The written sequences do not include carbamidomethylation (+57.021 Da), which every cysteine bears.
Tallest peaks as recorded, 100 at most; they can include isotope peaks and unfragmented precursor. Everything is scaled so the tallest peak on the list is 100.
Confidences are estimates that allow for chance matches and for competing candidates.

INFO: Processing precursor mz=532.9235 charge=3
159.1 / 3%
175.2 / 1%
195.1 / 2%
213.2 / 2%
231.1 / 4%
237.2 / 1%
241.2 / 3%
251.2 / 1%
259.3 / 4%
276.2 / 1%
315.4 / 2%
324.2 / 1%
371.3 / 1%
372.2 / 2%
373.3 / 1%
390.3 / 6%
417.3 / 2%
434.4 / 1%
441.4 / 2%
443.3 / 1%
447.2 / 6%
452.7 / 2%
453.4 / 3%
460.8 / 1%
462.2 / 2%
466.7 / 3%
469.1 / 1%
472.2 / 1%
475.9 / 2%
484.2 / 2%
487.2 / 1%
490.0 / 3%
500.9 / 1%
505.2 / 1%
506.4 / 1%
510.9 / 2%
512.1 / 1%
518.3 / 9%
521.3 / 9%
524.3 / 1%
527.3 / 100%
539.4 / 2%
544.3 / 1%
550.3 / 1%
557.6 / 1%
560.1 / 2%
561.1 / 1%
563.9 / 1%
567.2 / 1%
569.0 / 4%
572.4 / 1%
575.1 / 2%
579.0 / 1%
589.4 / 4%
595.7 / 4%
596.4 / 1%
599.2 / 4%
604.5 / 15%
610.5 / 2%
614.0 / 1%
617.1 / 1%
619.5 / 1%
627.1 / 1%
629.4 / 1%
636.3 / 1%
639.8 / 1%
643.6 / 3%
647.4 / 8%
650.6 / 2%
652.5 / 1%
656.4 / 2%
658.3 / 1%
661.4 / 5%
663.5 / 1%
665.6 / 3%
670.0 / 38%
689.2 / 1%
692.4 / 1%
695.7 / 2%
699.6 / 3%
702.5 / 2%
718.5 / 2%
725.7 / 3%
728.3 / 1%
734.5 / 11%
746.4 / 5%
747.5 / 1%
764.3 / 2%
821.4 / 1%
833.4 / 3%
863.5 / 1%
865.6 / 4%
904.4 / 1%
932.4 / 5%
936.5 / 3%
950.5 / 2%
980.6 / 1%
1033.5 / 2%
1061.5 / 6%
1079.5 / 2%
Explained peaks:
518.3 → y4
647.4 → y5 +E
833.4 → y6 +W
569.0 → y8++ +RF
670.0 → y10++ +MA
734.5 → y11++ +E
764.3 → b6
241.2 → b2-H2O
599.2 → b5-H2O
746.4 → b6-H2O
932.4 → b7-H2O
466.7 → b7-H2O++
1061.5 → b8-H2O
604.5 → y9++ or b9++
527.3 → p-H2O+++
159.1 → W immonium
747.5 → b6-H2O 13C
Candidate sequences:
#1 EEMARFWEKNTR - 99%
Chemical formula: C69H105N21O21S
Explained intensity: 58%
Backbone bonds with an ion: 6 of 11
Protein's organism: Pogona vitticeps
Observed mass: 1595.749 Da
Order not fixed by the main ion series: M3-A4, R5-F6, K9-R12

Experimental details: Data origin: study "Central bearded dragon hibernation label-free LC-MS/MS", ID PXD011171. Derived from Pogona vitticeps. Proteins were proteolysed with trypsin. Acquisition instrument: Orbitrap Fusion Lumos. Fragment m/z values are accurate only to about 0.5.